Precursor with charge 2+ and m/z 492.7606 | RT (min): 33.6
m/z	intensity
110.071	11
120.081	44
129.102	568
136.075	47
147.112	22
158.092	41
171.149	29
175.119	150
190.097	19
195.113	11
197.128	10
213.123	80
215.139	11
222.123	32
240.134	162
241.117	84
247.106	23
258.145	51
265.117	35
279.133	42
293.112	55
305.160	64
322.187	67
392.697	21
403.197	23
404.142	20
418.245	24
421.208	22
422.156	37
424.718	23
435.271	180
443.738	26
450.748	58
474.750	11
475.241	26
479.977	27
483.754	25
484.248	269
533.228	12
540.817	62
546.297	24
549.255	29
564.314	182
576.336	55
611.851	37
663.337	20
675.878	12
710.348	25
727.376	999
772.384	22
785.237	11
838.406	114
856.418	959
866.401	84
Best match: KEYEIFR
Estimated probability: 99%
Modified residues: none | Calculated monoisotopic mass: 983.5076 Da | Share of listed intensity explained: 73% | Bond coverage: 6 of 6 | Organism: Homo sapiens | Stretches of unproven order: none
Assigned peaks: imm F 120.081, imm Y 136.075, y1-NH3+ 158.092, y1+ 175.119, b2-H2O+ 240.134, b2-NH3+ 241.117, b2+ 258.145, int(EY-CO) 265.117, int(EY) 293.112, y2-NH3+ 305.160, y2+ 322.187, b3-H2O+ 403.197, int(EYE-H2O) 404.142, y3-NH3+ 418.245, b3+ 421.208, int(EYE) 422.156, y3+ 435.271, prec-H2O++ 483.754, prec-NH3++ 484.248, b4-NH3+ 533.228, y4+ 564.314, b5+ 663.337, y5-NH3+ 710.348, y5+ 727.376, y6-H2O+ 838.406, y6+ 856.418

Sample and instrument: Species: Homo sapiens. The protease here was trypsin. The technique used to fragment the peptides was HCD.